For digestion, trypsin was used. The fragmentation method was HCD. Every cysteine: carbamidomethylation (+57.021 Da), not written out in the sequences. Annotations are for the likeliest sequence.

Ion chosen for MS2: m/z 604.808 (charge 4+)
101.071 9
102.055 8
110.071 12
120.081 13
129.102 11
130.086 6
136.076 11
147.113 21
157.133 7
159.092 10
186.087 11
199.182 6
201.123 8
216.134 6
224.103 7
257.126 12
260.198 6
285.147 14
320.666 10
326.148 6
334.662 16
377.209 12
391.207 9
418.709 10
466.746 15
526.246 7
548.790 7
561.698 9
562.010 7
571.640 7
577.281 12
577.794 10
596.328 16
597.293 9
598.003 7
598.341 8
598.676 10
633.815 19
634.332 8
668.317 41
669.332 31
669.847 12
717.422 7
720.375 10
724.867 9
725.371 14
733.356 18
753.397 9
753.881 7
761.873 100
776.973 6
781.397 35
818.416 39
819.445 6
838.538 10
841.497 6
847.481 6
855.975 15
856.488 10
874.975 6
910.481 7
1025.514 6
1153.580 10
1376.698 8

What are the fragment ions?
| m/z | ion |
|---|---|
| 147.113 | y1 |
| 577.281 | y9²⁺ |
| 633.815 | y10²⁺ |
| 669.332 | y11²⁺ |
| 733.356 | y12²⁺ |
| 761.873 | y13²⁺ |
| 818.416 | y14²⁺ |
| 910.481 | y16²⁺ |
| 526.246 | b4 |
| 597.293 | b5 |
| 668.317 | b6 |
| 334.662 | b6²⁺ |
| 781.397 | b7 |
| 391.207 | b7²⁺ |
| 753.881 | b14²⁺ |
| 129.102 | y1-H2O |
| 130.086 | y1-NH3 |
| 326.148 | b6-NH3²⁺ |
| 186.087 | internal-GQ |
| 257.126 | internal-GQA |
| 101.071 | immonium Q |
| 110.071 | immonium H |
| 136.076 | immonium Y |
| 159.092 | immonium W |

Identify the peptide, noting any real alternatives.
LM(ox)HQAALLGQALQDSRNYGWK (confidence 0.99)

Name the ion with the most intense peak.
The m/z 761.873 peak is y13²⁺, meaning the last 13 residues (GQALQDSRNYGWK), charge 2+.

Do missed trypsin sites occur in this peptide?
The count is 1, after R16.

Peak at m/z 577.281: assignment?
The m/z 577.281 peak is y9²⁺, meaning the last 9 residues (QDSRNYGWK), charge 2+.

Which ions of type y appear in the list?
y1, y9, y10, y11, y12, y13, y14 and y16.